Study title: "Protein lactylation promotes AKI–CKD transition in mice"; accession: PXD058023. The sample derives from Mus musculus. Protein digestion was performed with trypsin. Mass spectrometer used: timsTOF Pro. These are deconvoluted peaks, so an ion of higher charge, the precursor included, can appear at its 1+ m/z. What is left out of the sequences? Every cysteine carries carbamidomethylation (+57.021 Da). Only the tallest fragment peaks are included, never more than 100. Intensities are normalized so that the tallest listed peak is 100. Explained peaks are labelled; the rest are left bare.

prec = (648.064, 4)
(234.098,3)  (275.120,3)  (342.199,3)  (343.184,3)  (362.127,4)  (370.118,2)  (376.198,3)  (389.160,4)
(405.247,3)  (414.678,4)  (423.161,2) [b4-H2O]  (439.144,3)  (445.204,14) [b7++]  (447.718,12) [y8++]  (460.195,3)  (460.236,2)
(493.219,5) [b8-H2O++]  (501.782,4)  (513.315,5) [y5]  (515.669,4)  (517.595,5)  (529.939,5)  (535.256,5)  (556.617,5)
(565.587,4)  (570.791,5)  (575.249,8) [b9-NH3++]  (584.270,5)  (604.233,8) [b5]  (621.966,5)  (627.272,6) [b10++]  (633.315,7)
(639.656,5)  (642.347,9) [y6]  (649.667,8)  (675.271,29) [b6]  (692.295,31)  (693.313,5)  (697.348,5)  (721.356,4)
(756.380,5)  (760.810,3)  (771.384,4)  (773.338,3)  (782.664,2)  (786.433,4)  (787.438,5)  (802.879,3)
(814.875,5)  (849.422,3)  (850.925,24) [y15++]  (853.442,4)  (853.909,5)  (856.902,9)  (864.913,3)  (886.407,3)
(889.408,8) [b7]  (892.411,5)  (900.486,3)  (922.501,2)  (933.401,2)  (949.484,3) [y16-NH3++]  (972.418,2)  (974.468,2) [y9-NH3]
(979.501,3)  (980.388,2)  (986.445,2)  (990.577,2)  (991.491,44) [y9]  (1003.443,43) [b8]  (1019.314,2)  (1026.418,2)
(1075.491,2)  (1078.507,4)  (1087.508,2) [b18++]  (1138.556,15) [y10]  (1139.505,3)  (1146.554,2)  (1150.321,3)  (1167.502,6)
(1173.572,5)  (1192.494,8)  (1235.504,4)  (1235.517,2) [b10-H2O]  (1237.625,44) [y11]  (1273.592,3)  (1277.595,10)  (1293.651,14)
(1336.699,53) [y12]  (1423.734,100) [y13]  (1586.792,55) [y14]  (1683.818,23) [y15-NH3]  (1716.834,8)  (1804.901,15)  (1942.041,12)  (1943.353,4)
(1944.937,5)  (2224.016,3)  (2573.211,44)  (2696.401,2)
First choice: SHESYAK(hib)NYSVVFPHDEPLAGR
Reliability: very likely, 90%
Alternative assignments: -
Chemical formula: C116H169N31O37; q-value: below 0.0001; Species: Mus musculus